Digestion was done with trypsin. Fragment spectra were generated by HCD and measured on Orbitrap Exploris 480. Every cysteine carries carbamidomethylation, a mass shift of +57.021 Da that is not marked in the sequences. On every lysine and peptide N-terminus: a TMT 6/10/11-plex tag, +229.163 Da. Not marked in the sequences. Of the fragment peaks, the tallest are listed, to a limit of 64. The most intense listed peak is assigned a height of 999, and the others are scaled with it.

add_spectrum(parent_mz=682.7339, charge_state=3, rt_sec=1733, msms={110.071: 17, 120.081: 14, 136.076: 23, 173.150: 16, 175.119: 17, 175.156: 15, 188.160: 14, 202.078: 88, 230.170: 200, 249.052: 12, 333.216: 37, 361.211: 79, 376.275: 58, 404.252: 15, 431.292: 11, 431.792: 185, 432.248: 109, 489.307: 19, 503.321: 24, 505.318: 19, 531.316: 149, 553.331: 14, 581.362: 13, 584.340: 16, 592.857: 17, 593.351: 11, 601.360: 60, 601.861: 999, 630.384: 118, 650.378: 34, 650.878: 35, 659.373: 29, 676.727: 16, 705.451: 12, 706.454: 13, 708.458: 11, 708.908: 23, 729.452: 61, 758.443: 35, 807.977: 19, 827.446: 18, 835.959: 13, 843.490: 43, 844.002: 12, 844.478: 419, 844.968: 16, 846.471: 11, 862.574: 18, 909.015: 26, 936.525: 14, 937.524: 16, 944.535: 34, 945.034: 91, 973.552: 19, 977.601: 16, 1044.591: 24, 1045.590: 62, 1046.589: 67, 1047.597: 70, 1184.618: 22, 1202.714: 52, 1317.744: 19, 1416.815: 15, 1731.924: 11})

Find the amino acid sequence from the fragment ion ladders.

Precursor neutral mass is 2045.180 Da (m/z 682.7339, charge state 3+).

y fragments, read from the C-terminus, starting with one water and one proton (19.018):
y1 376.275: +357.257 = K(+229.16)
y2 505.318: +129.043 = E
y3 862.574: +357.256 = K(+229.16)
y4 977.601: +115.027 = D
y6 1202.714: +225.113 = a gap that fits P + Q (order open)
y7 1317.744: +115.030 = D
y8 1416.815: +99.071 = V
How far from the last y ion to MH+? 629.37 = an open gap

From a start of one proton (1.007), the b ions read from the N-terminal end:
b1 361.211: +360.204 = M with the terminal +229.16
b2 432.248: +71.037 = A
b3 531.316: +99.068 = V
b4 630.384: +99.068 = V
b5 729.452: +99.068 = V
b6 844.478: +115.026 = D
b 1184.618: +340.140 = an open gap
Between the last b ion and the whole peptide (MH+ - H2O): 843.56 = an open gap

Reading, N- to C-terminus: MAVVVD<225.113>DKEK (unresolved stretches are given as masses).

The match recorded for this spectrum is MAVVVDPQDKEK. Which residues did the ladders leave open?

225.113 = PQ (calculated 225.111)
Peptide mass: 2045.180 Da (calculated).

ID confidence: secure, 99%
Peak labels:
- 230.170: cleaved tag
- 333.216: a1
- 361.211: b1
- 376.275: y1
- 404.252: a2
- 431.792: y3²⁺
- 432.248: b2
- 489.307: y4²⁺
- 503.321: a3
- 505.318: y2
- 531.316: b3
- 553.331: y5²⁺
- 592.857: y6-H2O²⁺
- 593.351: y6-NH3²⁺
- 601.861: y6²⁺
- 630.384: b4
- 659.373: y7²⁺
- 676.727: p-H2O³⁺
- 708.908: y8²⁺
- 729.452: b5
- 758.443: y9²⁺
- 807.977: y10²⁺
- 827.446: b11-NH3²⁺
- 835.959: b11²⁺
- 843.490: y11²⁺
- 844.478: b6
- 862.574: y3
- 977.601: y4
- 1184.618: b9
- 1202.714: y6
- 1317.744: y7
- 1416.815: y8